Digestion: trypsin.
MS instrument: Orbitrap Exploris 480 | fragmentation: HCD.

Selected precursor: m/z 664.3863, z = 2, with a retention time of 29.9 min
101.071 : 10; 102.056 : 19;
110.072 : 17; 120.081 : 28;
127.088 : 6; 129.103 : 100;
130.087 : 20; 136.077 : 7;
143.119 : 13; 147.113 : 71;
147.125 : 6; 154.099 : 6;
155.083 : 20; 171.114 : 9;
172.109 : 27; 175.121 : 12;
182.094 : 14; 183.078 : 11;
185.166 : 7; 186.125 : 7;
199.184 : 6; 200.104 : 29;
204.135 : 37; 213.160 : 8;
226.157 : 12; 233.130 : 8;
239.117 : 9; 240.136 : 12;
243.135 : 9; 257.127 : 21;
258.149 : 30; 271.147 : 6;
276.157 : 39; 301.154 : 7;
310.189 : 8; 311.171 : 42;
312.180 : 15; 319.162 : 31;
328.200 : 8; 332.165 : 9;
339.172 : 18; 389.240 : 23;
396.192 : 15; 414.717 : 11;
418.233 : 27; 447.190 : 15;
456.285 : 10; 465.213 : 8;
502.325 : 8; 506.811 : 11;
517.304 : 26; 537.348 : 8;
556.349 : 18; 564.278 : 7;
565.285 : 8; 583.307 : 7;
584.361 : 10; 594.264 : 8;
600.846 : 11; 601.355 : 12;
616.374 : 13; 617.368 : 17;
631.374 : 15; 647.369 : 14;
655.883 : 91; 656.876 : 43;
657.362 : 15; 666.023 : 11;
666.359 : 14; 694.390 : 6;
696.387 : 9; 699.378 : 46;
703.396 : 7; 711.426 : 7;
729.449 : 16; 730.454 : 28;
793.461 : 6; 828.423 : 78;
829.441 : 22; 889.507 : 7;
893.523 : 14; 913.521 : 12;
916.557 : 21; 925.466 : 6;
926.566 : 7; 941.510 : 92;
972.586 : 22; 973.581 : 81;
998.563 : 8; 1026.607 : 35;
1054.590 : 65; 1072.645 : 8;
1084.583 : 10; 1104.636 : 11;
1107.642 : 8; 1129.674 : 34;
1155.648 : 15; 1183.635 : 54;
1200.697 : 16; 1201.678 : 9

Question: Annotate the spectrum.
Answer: 129.10 -> y1-H2O; 655.88 -> precursor-NH3++; 147.11 -> y1; 204.14 -> y2; 319.16 -> y3; 200.10 -> b2; 172.11 -> a2; 418.23 -> y4; 517.30 -> y5; 972.59 -> y10; 257.13 -> b3; 130.09 -> y1-NH3; 339.17 -> b4-NH3; 729.45 -> y7; 396.19 -> b5-NH3; 182.09 -> b2-H2O; 893.52 -> b10-NH3; 616.37 -> y6; 183.08 -> b2-NH3; 101.07 -> a1; 239.12 -> b3-H2O; 301.15 -> y3-H2O; 186.13 -> y2-H2O; 694.39 -> b8-H2O; 793.46 -> b9-H2O

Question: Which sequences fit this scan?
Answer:
#1 QAGVGSVLVVVDGK | 0.99

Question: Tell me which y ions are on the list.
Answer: y1, y2, y3, y4, y5, y6, y7 and y10.

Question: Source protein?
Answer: CBS domain-containing protein (C3Y92_19730, A0A4P6HPW5, Solidesulfovibrio carbinolicus), residues 160 to 173.

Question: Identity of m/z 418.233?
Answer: That's y4 at m/z 418.233, in other words the last 4 residues (VDGK), charge 1+.